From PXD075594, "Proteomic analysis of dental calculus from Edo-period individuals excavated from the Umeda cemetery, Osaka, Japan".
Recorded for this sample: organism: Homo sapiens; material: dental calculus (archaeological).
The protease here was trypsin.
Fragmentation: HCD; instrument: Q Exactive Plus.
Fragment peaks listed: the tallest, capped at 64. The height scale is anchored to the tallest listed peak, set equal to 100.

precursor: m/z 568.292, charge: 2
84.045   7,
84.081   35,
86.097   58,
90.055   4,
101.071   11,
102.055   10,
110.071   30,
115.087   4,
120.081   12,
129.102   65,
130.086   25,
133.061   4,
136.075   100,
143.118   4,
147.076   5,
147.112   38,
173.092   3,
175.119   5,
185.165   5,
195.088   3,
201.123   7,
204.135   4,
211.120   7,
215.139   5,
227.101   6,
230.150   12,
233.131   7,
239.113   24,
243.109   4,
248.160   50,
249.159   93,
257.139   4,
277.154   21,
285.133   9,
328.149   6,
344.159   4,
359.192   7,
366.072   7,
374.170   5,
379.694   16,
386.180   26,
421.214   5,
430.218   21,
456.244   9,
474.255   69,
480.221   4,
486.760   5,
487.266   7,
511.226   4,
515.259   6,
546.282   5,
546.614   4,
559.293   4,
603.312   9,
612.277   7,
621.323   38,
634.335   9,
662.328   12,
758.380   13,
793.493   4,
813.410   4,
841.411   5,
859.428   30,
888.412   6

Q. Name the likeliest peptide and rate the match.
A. YITHFPETK
Estimated confidence: high

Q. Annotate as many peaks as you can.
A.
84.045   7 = Imm-E-H2O,
84.081   35 = Imm-K-NH3,
86.097   58 = Imm-L/I,
90.055   4 = none,
101.071   11 = none,
102.055   10 = Imm-E,
110.071   30 = Imm-H,
115.087   4 = none,
120.081   12 = Imm-F,
129.102   65 = y(1)-H2O,
130.086   25 = y(1)-NH3,
133.061   4 = none,
136.075   100 = Imm-Y,
143.118   4 = none,
147.076   5 = none,
147.112   38 = y(1),
173.092   3 = none,
175.119   5 = none,
185.165   5 = none,
195.088   3 = none,
201.123   7 = none,
204.135   4 = none,
211.120   7 = TH-CO internal,
215.139   5 = IT internal,
227.101   6 = PE internal,
230.150   12 = y(2)-H2O,
233.131   7 = none,
239.113   24 = TH internal,
243.109   4 = none,
248.160   50 = y(2),
249.159   93 = a(2),
257.139   4 = HF-CO internal,
277.154   21 = b(2),
285.133   9 = HF internal,
328.149   6 = PET internal,
344.159   4 = none,
359.192   7 = y(3)-H2O,
366.072   7 = none,
374.170   5 = FPE internal,
379.694   16 = y(6)²⁺,
386.180   26 = THF internal,
421.214   5 = y(7)-H2O²⁺,
430.218   21 = y(7)²⁺,
456.244   9 = y(4)-H2O,
474.255   69 = y(4),
480.221   4 = none,
486.760   5 = y(8)²⁺,
487.266   7 = a(4),
511.226   4 = HFPE internal,
515.259   6 = b(4),
546.282   5 = none,
546.614   4 = none,
559.293   4 = none,
603.312   9 = y(5)-H2O,
612.277   7 = none,
621.323   38 = y(5),
634.335   9 = a(5),
662.328   12 = b(5),
758.380   13 = y(6),
793.493   4 = none,
813.410   4 = none,
841.411   5 = y(7)-H2O,
859.428   30 = y(7),
888.412   6 = none